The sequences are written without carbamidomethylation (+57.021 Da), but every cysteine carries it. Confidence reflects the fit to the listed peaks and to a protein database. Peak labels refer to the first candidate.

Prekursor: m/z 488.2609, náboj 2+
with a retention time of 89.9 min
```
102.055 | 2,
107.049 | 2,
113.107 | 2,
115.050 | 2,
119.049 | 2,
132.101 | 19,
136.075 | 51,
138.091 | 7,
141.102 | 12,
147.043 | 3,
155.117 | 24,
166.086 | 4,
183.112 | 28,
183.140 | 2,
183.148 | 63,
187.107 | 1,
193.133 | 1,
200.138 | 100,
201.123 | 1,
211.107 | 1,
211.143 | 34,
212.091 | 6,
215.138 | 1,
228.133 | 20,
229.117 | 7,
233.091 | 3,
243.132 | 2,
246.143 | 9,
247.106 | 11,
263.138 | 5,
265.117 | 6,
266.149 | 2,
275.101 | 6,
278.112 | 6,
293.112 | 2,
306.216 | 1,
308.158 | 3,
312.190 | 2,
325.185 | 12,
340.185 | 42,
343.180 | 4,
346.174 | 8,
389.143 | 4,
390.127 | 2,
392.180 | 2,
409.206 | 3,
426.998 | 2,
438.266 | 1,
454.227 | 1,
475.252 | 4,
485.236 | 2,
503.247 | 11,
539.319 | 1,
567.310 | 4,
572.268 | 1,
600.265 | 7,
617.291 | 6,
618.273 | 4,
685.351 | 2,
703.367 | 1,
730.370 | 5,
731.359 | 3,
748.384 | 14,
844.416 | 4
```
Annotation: y1 132.10, y2 246.14, y3 409.21, y6 748.38, b2 228.13, b3 325.19, b4 438.27, b5 567.31, b6 730.37, b7 844.42, y2-NH3 229.12, y3-NH3 392.18, y6-NH3 731.36, b2-NH3 211.11, b3-NH3 308.16, a2 200.14, a5 539.32, int. LP-CO 183.15, int. LP 211.14, int. IE-CO 215.14, int. IE 243.13, int. EY-CO 265.12, int. EY-H2O 275.10, int. YN 278.11, int. EY 293.11, int. PIE 340.19, int. PIEY 503.25, int. PIEYN 617.29, E immonium 102.06, Y immonium 136.08
Plausible peptides:
1. NLPIEYNL (very strong)
Formula: C45H70N10O14
Error: -0.1 ppm
Explained intensity: 73%
Cleavages seen: 6 of 7
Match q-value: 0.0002
Residues whose order the peaks leave open: N1-L2

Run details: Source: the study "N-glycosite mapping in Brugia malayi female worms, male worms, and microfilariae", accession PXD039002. Sample source (organism): Brugia malayi. Conditions of this sample: material: whole worms; time: adult female; treatment: PNGase F deglycosylation in 18O water; extract: total tryptic peptides (no enrichment). Peptides were generated by digestion with trypsin. For these measurements the instrument was Q Exactive and fragmentation was done by HCD.